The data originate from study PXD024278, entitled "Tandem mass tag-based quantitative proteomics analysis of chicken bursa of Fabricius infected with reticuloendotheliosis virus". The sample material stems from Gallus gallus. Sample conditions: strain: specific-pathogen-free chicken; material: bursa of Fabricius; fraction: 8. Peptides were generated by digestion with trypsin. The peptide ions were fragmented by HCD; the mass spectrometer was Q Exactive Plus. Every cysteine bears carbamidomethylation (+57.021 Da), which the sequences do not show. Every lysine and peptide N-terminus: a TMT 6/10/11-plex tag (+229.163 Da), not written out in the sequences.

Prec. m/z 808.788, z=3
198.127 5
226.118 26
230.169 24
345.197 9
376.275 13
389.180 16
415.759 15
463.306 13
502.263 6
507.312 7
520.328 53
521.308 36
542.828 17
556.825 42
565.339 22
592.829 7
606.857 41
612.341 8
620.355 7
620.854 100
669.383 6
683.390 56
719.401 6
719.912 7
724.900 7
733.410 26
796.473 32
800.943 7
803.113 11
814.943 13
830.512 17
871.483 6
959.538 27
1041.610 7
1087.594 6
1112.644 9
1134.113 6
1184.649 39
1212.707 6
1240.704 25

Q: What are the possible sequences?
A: DKQPNAQPQYLYGSK
P(correct): 0.99

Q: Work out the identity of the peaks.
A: 226.118 [internal QP] | 230.169 [whole tag] | 345.197 [b1] | 376.275 [y1] | 389.180 [internal PQY] | 415.759 [b3++] | 463.306 [y2] | 502.263 [internal PQYL] | 520.328 [y3] | 521.308 [b5++] | 556.825 [b6++] | 592.829 [y8++] | 612.341 [b7-NH3++] | 620.854 [b7++] | 669.383 [b8++] | 683.390 [y4] | 724.900 [b9-NH3++] | 733.410 [b9++] | 796.473 [y5] | 803.113 [prec-NH3+++] | 814.943 [b10++] | 830.512 [b3] | 871.483 [b11++] | 959.538 [y6] | 1041.610 [b5] | 1087.594 [y7] | 1112.644 [b6] | 1184.649 [y8] | 1212.707 [a7] | 1240.704 [b7]